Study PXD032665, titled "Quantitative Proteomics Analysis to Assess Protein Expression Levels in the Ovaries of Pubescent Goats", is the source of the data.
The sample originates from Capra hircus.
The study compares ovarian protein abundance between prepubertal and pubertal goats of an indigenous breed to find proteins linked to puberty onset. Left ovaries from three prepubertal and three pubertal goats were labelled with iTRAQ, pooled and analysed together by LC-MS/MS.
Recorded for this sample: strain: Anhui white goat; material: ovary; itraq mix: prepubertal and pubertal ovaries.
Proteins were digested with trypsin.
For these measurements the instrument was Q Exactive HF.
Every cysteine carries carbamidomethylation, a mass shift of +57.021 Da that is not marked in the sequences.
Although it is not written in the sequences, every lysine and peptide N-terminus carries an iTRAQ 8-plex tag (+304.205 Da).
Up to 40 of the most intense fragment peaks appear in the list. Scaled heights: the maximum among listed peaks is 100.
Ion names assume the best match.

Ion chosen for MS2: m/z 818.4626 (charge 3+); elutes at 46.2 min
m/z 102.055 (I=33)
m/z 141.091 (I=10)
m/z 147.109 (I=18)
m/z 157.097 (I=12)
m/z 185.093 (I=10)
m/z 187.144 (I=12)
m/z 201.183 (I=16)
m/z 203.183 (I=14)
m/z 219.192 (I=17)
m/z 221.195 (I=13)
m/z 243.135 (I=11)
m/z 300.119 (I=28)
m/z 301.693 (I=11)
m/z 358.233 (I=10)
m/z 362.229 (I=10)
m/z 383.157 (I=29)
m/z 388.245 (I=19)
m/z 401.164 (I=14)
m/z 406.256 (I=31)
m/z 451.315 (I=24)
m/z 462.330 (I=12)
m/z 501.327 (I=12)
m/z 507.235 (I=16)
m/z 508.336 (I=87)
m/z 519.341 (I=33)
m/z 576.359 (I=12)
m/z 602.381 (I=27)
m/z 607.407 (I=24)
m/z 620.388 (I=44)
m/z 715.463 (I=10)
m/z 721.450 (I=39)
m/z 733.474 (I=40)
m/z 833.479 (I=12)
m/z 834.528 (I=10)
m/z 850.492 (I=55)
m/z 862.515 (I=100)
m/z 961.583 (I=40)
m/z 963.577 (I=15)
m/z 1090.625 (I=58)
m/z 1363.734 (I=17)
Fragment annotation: none made
Sequences that fit: no peptide assigned
Precursor neutral mass: 2452.366 Da